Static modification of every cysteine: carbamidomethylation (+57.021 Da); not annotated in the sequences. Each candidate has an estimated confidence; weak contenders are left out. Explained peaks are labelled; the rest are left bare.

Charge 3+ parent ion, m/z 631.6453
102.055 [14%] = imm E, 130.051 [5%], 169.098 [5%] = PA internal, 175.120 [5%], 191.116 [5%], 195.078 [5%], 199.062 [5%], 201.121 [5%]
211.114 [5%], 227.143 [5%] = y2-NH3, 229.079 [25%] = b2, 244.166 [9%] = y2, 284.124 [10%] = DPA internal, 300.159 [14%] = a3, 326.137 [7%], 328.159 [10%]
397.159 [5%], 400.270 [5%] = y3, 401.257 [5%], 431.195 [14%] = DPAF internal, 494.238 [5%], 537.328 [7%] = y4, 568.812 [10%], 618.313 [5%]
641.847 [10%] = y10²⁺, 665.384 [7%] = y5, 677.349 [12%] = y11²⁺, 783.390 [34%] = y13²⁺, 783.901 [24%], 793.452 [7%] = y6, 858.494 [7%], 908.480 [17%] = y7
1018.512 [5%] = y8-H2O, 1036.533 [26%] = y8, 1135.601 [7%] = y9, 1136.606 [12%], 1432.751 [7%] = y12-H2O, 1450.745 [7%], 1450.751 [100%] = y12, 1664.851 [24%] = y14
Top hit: (ac)-GEVDPAFVQDQQHRPK
Match confidence: very strong
PTMs: acetylation on the N-terminus; Error: -1.9 ppm; Intensity explained: 74%; Order not shown by the fragments: G1-E2, P15-K16

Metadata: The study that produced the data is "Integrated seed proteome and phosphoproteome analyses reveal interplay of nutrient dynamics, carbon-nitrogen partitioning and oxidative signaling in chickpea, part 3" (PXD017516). Taxon: Cicer arietinum. The peptides result from digestion with trypsin. These spectra were measured on TripleTOF 6600.